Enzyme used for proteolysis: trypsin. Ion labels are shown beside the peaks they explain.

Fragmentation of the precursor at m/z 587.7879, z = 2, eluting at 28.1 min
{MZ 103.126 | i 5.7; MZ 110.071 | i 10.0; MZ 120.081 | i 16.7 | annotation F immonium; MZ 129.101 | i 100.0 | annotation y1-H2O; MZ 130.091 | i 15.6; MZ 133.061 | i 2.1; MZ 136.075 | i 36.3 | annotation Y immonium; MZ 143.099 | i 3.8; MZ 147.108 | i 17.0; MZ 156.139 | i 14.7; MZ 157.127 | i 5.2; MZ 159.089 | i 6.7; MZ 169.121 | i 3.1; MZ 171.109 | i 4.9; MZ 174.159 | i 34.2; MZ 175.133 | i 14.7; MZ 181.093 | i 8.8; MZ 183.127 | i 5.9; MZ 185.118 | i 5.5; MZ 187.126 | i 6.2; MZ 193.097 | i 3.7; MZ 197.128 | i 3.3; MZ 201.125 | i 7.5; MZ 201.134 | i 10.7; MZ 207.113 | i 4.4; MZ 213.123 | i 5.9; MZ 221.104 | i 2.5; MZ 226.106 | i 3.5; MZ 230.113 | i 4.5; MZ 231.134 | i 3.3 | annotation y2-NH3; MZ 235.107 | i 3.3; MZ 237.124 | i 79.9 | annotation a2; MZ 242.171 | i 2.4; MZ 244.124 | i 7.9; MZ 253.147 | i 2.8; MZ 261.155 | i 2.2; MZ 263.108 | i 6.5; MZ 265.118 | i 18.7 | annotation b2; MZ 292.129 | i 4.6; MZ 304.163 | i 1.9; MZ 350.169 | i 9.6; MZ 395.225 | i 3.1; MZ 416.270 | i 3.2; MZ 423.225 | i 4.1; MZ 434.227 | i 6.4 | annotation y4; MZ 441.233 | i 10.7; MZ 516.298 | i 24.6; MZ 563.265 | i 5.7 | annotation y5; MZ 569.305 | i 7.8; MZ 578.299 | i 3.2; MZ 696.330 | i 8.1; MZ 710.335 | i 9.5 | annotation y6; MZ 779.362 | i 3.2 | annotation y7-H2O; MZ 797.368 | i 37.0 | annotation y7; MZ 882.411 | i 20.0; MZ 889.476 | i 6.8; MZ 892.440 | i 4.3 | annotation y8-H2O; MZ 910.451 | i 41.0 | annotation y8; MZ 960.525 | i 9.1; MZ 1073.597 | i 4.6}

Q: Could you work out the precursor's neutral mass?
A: 1173.561 Da, found by subtracting 1.00728 from the m/z and multiplying the difference by 2.

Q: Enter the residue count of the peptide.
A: It contains 10 residues.

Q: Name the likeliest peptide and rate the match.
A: TYLSFEDATK (near certain)